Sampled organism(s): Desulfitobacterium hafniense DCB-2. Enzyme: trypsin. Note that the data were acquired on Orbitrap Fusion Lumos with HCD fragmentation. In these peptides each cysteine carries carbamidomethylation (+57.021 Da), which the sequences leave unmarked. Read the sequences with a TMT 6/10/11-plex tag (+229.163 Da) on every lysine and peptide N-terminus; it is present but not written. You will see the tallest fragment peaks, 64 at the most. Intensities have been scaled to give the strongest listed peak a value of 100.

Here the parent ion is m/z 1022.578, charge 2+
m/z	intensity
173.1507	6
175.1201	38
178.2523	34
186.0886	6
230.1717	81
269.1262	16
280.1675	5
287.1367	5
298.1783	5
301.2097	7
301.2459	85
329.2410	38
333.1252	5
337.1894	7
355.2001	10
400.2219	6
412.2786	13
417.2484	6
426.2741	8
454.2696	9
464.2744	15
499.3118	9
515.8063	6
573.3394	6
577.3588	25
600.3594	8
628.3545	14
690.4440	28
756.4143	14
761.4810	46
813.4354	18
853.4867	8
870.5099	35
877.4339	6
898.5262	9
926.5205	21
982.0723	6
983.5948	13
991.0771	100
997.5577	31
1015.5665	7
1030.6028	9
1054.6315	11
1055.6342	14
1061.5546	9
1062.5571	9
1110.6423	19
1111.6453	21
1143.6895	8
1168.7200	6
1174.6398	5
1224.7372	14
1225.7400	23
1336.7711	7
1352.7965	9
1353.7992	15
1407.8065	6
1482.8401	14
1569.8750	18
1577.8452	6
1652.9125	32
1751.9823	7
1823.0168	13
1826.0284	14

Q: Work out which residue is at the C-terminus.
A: Arginine, R.

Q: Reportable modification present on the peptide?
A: Yes, it carries oxidation on M2.

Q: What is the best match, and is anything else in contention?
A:
- VM[Oxidation]SEQGLALPSLGVLER (confident, 99%)

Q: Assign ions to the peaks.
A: a(1) at 301.2459, tag ion at 230.1717, b(1) at 329.2410, y(1) at 175.1201, y(8) at 870.5099, b(8)-CH4SO at 997.5577, b(9)-CH4SO isotope at 1111.6453, b(7)-CH4SO at 926.5205, b(9)-CH4SO at 1110.6423, b(6)-CH4SO at 813.4354, y(12) at 1224.7372, y(10) isotope at 1055.6342, b(4)-CH4SO at 628.3545, b(5)-CH4SO at 756.4143, y(9) at 983.5948, b(2)-CH4SO at 412.2786, y(10) at 1054.6315, int(PSLG) at 355.2001, b(8) isotope at 1062.5571, b(8) at 1061.5546, b(3)-CH4SO at 499.3118, int(PSLGV) at 454.2696, y(13) at 1352.7965, y(8)-NH3 at 853.4867, b(12)-CH4SO at 1407.8065, y(5) at 573.3394, y(3) at 417.2484, y(3)-NH3 at 400.2219, b(6) at 877.4339, b(9) at 1174.6398, y(2)-NH3 at 287.1367, int(LPS) at 298.1783, int(LPS-H2O) at 280.1675

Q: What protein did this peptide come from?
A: Ferredoxin (Dhaf_4322, B8FUQ7), residues 141 to 157.

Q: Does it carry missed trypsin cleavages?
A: Missed sites: 0.

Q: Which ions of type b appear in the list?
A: b1, b6, b8 and b9.

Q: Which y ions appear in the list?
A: y1, y3, y5, y8, y9, y10, y12 and y13.